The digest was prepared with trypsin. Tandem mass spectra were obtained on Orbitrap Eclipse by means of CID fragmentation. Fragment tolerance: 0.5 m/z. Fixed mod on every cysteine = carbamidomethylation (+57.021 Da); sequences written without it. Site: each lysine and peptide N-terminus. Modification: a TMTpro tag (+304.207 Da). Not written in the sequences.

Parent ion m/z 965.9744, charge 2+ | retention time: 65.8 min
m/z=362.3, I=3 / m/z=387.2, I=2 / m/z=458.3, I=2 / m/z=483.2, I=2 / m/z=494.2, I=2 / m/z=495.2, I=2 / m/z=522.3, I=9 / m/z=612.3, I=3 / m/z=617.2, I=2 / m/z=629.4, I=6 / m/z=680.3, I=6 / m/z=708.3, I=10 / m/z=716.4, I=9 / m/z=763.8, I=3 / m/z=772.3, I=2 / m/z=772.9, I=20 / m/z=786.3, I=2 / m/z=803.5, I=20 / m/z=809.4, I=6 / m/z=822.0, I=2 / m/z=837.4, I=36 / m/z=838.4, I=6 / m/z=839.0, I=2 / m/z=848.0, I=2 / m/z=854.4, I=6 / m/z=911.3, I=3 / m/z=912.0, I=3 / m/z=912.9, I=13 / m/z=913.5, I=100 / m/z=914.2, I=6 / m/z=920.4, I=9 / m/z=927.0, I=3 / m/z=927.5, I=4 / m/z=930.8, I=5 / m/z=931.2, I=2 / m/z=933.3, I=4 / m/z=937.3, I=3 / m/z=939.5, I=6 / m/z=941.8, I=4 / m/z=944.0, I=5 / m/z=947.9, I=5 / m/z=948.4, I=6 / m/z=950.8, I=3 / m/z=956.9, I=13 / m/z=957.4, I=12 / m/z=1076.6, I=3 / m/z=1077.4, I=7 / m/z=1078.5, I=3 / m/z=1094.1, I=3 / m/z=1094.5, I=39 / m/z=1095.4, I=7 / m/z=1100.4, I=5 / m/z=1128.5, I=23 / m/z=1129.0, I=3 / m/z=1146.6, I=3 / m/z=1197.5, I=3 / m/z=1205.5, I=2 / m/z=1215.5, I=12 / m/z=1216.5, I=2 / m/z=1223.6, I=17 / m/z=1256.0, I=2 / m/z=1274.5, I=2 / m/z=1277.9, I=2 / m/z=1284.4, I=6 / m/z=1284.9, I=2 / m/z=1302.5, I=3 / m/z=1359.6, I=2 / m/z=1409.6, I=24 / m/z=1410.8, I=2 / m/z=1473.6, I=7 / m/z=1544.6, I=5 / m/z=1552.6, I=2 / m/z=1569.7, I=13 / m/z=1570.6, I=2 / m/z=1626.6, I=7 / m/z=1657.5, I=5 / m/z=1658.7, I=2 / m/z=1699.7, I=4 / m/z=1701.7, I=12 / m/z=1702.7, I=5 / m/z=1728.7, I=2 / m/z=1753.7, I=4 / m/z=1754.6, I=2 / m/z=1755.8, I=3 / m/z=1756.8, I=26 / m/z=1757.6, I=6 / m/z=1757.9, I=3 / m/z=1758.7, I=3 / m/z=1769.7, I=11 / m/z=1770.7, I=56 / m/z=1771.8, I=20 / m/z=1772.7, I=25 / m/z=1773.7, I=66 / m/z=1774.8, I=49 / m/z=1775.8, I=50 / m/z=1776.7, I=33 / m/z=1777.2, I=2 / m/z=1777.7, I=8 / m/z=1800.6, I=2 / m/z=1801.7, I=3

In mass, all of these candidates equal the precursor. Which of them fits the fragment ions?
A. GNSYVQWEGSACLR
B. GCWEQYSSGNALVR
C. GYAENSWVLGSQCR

B: GCWEQYSSGNALVR.

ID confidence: 99%
Fragment assignments: 387.2 is y3; 458.3 is y4; 629.4 is y6; 716.4 is y7; 803.5 is y8; 1094.5 is y10; 1223.6 is y11; 1409.6 is y12; 1569.7 is y13; 362.3 is b1; 522.3 is b2; 708.3 is b3; 837.4 is b4; 1128.5 is b6; 1215.5 is b7; 1302.5 is b8; 1359.6 is b9; 1473.6 is b10; 1544.6 is b11; 1756.8 is b13; 1076.6 is y10-18; 1205.5 is y11-18; 948.4 is b5-17; 1197.5 is b7-18; 494.2 is a2; 680.3 is a3; 809.4 is a4; 937.3 is a5; 1100.4 is a6; 956.9 is precursor-18^2+; 838.4 is b4 isotope; 1095.4 is y10 isotope; 1216.5 is b7 isotope; 1410.8 is y12 isotope; 1570.6 is y13 isotope